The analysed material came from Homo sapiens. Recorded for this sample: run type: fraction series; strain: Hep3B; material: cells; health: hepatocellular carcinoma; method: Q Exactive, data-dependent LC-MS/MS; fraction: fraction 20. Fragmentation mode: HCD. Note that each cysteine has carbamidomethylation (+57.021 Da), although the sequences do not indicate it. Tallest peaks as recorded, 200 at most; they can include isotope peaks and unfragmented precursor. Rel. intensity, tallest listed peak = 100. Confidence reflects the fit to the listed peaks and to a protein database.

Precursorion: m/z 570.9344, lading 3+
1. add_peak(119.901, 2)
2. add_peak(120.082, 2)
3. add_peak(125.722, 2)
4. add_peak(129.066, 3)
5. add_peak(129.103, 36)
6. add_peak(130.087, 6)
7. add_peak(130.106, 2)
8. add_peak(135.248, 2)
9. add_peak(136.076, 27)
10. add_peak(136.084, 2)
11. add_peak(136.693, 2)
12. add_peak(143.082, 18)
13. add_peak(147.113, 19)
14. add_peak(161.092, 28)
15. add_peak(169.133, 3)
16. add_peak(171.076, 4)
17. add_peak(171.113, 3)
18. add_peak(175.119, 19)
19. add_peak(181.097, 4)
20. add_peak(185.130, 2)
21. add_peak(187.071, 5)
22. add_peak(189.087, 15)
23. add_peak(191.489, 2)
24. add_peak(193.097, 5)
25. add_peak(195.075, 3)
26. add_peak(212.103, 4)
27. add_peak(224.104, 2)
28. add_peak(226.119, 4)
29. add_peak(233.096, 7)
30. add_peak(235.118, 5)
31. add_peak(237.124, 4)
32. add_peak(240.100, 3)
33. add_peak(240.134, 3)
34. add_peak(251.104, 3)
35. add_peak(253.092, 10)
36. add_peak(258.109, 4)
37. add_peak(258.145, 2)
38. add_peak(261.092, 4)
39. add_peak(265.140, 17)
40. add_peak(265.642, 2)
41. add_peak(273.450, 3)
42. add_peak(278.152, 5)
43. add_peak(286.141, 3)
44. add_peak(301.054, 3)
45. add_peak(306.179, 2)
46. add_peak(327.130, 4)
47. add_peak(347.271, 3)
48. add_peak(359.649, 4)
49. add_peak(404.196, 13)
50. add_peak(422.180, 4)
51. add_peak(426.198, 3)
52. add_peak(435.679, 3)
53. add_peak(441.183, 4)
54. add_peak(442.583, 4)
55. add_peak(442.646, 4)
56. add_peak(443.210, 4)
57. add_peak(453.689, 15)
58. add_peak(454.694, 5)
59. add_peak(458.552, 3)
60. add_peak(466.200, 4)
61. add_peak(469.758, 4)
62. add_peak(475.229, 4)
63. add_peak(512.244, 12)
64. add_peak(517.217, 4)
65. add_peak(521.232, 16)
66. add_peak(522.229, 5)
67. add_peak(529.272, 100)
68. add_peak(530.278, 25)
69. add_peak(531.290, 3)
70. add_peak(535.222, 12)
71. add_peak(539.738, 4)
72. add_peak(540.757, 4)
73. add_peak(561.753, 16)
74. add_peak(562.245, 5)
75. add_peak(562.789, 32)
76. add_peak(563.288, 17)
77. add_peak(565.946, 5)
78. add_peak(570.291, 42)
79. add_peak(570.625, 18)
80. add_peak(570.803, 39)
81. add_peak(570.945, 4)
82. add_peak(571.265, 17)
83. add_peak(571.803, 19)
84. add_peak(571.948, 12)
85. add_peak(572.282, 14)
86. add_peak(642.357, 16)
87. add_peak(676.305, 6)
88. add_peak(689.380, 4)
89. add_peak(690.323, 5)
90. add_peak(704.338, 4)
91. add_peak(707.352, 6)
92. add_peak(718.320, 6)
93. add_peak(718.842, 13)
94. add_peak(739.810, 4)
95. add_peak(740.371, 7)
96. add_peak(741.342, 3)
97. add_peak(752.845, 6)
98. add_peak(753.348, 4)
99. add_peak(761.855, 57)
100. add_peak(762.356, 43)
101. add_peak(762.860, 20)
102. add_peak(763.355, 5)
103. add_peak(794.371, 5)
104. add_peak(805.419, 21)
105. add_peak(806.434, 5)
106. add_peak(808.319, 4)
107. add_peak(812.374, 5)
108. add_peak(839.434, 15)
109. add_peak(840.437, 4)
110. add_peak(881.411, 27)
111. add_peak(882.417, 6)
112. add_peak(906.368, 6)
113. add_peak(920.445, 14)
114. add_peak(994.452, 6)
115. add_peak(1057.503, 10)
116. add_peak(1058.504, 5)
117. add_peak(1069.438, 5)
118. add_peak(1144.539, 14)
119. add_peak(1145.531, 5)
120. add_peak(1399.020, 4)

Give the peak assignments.
175.119 is y1, 529.272 is y4, 265.140 is y4++, 642.357 is y5, 805.419 is y6, 920.445 is y7, 1057.503 is y8, 1144.539 is y9, 761.855 is y13++, 812.374 is y14++, 189.087 is b2, 906.368 is b9, 453.689 is b9++, 1069.438 is b10, 535.222 is b10++, 512.244 is y4-NH3, 752.845 is y13-H2O++, 171.076 is b2-H2O, 258.109 is b3-H2O, 161.092 is a2, 226.119 is internal PQ, 235.118 is internal PH, 253.092 is internal HD, 136.076 is imm. Y, 265.642 is y4++ M+1, 530.278 is y4 M+1, 753.348 is y13-H2O++ M+1, 762.356 is y13++ M+1, 762.860 is y13++ M+2, 763.355 is y13++ M+3, 1058.504 is y8 M+1

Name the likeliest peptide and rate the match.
{"STSGPHSHDYLPQER": "99%"}

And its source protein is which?
Helicase MOV-10 (MOV10, Q9HCE1), residues 971 to 985.